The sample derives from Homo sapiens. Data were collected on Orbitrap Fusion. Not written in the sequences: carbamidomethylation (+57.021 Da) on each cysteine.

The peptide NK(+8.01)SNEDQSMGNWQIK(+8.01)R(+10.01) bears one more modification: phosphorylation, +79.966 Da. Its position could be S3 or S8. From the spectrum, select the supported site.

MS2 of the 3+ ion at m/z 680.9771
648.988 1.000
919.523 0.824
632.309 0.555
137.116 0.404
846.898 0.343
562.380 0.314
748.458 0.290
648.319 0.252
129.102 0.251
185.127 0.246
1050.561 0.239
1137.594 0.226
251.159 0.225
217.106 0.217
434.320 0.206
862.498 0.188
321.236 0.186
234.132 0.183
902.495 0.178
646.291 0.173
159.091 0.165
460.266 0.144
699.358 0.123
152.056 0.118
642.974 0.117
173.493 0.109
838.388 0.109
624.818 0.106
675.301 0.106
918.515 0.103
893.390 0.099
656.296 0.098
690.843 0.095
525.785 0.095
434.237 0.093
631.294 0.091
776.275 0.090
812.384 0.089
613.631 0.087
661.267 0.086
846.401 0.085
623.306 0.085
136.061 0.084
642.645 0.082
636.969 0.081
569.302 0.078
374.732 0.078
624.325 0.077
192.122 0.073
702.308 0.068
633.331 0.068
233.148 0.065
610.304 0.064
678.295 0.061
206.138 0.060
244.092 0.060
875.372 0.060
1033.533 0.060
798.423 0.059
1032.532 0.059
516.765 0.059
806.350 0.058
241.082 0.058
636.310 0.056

The site turns out to be S3: NK(+8.01)S(+79.97)NEDQSMGNWQIK(+8.01)R(+10.01). Judged by y11^2 at 690.843, b6 at 776.275 and y9 at 1137.594, the fit is to S3 and not to S8.

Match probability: 0.99
Peak identities: [(159.09, "Imm-W"), (185.13, "y1"), (233.15, "b2-H2O"), (234.13, "b2-NH3"), (244.09, "internal NE"), (251.16, "b2"), (321.24, "y2"), (374.73, "y5^2"), (434.32, "y3"), (460.27, "y7^2"), (525.79, "y8^2"), (562.38, "y4"), (569.30, "y9^2"), (624.33, "y10-H2O^2"), (624.82, "y10-NH3^2"), (633.33, "y10^2"), (648.32, "precursor-H3PO4^3"), (675.30, "precursor-NH3^3"), (678.30, "b6-H3PO4"), (690.84, "y11^2"), (748.46, "y5"), (776.28, "b6"), (806.35, "b7-H3PO4"), (812.38, "y13^2"), (846.90, "y14-H3PO4^2"), (862.50, "y6"), (893.39, "b8-H3PO4"), (902.50, "y7-NH3"), (919.52, "y7"), (1033.53, "y8-NH3"), (1050.56, "y8"), (1137.59, "y9")]